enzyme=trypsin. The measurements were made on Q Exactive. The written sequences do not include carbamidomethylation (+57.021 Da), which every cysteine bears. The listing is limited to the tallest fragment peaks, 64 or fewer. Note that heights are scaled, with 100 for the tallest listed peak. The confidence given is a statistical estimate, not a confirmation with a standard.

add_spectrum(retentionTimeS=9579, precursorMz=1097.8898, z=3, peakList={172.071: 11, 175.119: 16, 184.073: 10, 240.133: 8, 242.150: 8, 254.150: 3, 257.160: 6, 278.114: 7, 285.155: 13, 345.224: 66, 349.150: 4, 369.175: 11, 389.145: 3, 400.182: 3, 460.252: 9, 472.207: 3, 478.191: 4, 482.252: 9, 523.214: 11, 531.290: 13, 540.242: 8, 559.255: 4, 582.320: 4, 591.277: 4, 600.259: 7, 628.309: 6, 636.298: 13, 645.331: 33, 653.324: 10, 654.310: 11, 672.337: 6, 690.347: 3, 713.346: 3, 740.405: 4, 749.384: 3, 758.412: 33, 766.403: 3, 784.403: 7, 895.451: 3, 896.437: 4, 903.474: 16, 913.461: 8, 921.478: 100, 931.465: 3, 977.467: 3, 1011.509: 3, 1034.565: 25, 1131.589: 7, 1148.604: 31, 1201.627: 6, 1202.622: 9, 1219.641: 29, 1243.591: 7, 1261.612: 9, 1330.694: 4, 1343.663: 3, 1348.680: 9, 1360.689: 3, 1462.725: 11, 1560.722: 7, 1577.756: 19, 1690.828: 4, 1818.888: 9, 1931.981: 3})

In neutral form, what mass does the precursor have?
3290.648 Da, from (m/z − 1.00728) × 3.

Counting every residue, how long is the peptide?
The peptide is 31 residues long.

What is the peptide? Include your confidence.
GNIDGTILEYNAVLGALDNEANIYLNADGLR (near certain)

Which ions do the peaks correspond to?
b2 (172.071); y1 (175.119); LGA internal (242.150); a3 (257.160); YN internal (278.114); b3 (285.155); y3 (345.224); YNA internal (349.150); b4 (400.182); y4 (460.252); EYNA internal (478.191); y5 (531.290); b6-H2O (540.242); y6-NH3 (628.309); y6 (645.331); b7-H2O (653.324); b7-NH3 (654.310); y7-H2O (740.405); y7 (758.412); b8-H2O (766.403); b9-H2O (895.451); b9-NH3 (896.437); y8-H2O (903.474); b9 (913.461); y8 (921.478); y9 (1034.565); y10 (1148.604); y11-H2O (1201.627); y11-NH3 (1202.622); y11 (1219.641); b12-H2O (1243.591); b12 (1261.612); y12 (1348.680); y13 (1462.725); y14-NH3 (1560.722); y14 (1577.756); y15 (1690.828); y17 (1818.888); y18 (1931.981)

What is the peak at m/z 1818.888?
m/z 1818.888 is identified as y17, representing the last 17 residues (GALDNEANIYLNADGLR), charge 1+.

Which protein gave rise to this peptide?
Apolipoprotein B-100 isoform X1 (apobb.1, A0A1S3M8X5), residues 3189 to 3219; number of other genes with the same peptide: 1.

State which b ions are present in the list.
b2, b3, b4, b9 and b12.

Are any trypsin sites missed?
No site was missed.